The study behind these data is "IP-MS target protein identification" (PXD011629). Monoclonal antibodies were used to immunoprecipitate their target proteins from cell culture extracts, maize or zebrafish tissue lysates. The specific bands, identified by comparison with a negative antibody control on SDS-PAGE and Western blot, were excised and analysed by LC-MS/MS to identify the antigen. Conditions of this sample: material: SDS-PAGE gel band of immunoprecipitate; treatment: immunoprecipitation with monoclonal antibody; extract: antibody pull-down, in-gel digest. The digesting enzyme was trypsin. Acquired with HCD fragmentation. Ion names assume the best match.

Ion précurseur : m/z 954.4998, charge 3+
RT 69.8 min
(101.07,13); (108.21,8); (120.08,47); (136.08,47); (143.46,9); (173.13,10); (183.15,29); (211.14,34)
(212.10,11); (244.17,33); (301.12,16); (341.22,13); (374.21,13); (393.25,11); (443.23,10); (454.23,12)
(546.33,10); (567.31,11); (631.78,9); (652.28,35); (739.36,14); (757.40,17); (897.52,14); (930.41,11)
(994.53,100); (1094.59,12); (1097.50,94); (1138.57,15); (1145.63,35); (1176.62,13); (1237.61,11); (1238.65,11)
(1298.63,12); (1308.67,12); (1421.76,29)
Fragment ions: 994.53 (y17(2+)) | 136.08 (Imm-Y) | 120.08 (Imm-F) | 1421.76 (y12) | 301.12 (b3) | 1138.57 (y9) | 101.07 (Imm-Q) | 374.21 (int. PLY) | 341.22 (int. NIL) | 1176.62 (b21(2+)) | 1308.67 (y11) | 454.23 (int. DQPL) | 1094.59 (y19(2+)) | 567.31 (int. PIENI)
Putative peptide: GDQPLYSIPIENILAVEKLEEESFK
Match confidence: 90%
Other candidates: nothing close
Elemental formula: C130H205N29O43; Theoretical neutral mass: 2860.4746 Da; Share of listed intensity explained: 45%; Bond coverage: 7 of 24; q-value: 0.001; Source protein: Ras GTPase-activating protein 3 (RASA3, Q14644); Taxon: Homo sapiens; Neutral mass: 2860.478 Da; Order taken from the database: G1-Q3, P4-Y6, S7-I8, P9-I13, A15-V16, E17-E21, E22-K25